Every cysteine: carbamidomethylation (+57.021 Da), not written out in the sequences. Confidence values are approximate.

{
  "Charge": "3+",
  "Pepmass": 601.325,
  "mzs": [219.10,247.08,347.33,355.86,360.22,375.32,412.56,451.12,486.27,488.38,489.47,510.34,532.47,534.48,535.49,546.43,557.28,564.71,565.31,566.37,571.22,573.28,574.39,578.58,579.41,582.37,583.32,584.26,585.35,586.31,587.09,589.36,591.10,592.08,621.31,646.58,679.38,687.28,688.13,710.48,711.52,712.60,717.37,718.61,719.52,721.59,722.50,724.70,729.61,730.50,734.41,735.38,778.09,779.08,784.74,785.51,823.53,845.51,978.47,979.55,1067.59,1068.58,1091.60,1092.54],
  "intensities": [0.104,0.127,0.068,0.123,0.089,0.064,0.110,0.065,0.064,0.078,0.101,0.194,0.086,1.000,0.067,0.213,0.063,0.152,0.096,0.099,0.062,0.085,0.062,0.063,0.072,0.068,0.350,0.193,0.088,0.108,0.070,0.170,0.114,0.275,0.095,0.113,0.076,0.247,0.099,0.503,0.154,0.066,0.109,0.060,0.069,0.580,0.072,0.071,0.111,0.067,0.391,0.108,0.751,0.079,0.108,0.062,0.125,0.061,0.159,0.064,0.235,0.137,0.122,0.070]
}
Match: DMIFNIPFLISYISK as its M+1 isotope
Posterior probability: 90%
PTMs: none
Formula: C87H133N17O22S
Explained intensity: 63%
Measured neutral mass: 1800.953 Da (M+1 peak)
Residues the ladder does not order: D1-M2, F4-N5, I10-S11, S14-K15
Peak labels:
534.48 → y9^2+
778.09 → y13^2+
721.59 → y12^2+
710.48 → y6
734.41 → b6
1067.59 → y9
546.43 → b9^2+
510.34 → y4
978.47 → b8
711.52 → y6 isotope
1068.58 → y9 isotope
247.08 → b2
823.53 → y7
355.86 → y6^2+
1091.60 → b9
591.10 → y10^2+
646.58 → b11^2+
412.56 → y7^2+
717.37 → b6-NH3
784.74 → b13^2+
735.38 → b6 isotope
219.10 → a2
621.31 → b5
360.22 → b3
579.41 → y5-H2O
1092.54 → b9 isotope
347.33 → y3
486.27 → y8^2+
979.55 → b8 isotope

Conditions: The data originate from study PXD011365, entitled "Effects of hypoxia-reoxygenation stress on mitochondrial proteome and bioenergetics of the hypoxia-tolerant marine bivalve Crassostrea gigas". Origin (species): Magallana gigas. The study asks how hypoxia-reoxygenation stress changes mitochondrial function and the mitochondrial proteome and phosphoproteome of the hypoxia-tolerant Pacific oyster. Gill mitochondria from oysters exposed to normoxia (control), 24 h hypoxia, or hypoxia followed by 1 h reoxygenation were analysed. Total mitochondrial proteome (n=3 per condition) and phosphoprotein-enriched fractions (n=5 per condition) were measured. Conditions of this sample: material: gill mitochondria; extract: phosphoprotein-enriched mitochondrial proteins. The digest was prepared with trypsin. Fragment tolerance: 0.5 m/z.